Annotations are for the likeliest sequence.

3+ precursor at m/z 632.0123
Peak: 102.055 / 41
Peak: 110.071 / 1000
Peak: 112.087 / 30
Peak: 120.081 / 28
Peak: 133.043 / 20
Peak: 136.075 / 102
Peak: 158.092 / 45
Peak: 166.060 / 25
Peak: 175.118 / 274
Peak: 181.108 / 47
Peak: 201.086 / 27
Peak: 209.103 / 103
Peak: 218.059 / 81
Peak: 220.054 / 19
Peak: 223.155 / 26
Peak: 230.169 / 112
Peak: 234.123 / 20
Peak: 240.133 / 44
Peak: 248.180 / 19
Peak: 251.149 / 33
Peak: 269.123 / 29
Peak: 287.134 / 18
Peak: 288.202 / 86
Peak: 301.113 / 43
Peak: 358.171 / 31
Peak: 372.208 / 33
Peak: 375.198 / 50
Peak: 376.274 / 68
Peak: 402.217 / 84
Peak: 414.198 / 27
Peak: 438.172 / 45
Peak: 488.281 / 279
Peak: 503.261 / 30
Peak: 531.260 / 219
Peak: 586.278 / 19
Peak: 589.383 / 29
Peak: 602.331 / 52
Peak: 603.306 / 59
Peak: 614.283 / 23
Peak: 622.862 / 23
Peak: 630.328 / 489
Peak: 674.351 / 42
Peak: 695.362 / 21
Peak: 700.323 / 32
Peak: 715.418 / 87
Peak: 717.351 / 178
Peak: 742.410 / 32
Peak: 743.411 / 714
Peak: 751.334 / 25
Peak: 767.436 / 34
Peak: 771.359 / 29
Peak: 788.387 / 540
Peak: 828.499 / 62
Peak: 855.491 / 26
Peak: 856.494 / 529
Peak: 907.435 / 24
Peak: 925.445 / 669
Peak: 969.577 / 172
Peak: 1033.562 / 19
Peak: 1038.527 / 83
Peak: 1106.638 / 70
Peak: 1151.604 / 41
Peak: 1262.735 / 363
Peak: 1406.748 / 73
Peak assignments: 175.118 y1+, 375.198 y3+, 488.281 y4+, 603.306 y5+, 717.351 y6+, 788.387 y7+, 925.445 y8+, 1038.527 y9+, 1151.604 y10+, 402.217 b2+, 531.260 b3+, 630.328 b4+, 743.411 b5+, 856.494 b6+, 969.577 b7+, 1106.638 b8+, 1406.748 b11+, 158.092 y1-NH3+, 287.134 y2-NH3+, 358.171 y3-NH3+, 586.278 y5-NH3+, 700.323 y6-NH3+, 771.359 y7-NH3+, 907.435 y8-H2O+, 695.362 b11-NH3++, 503.261 a3+, 602.331 a4+, 715.418 a5+, 828.499 a6+, 181.108 HA-CO internal, 201.086 AE internal, 209.103 HA internal, 223.155 IH-CO internal, 251.149 IH internal, 301.113 AND internal, 414.198 ANDI internal, 438.172 HAND internal, 102.055 imm. E, 110.071 imm. H, 112.087 imm. R-NH3, 230.169 cleaved tag
Peptide: (+229.16)-GDEVLLIHANDIAER
Chance of being right: 99%
Also possible: none in contention
Mods: a TMT 6/10/11-plex tag on the N-terminus; Molecular formula: C79[13C]4H137N22[15N]O27; Error: -0.4 ppm; Intensity explained: 85%; Bonds covered: 12 of 14; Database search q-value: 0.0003; Observed mass: 1893.015 Da; Stretches of unproven order: G1-D2, A13-E14

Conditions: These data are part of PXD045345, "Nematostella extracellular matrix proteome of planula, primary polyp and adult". Derived from Nematostella vectensis. Conditions of this sample: material: decellularized mesoglea (extracellular matrix). The protease used was trypsin. Instrument of acquisition: Q Exactive.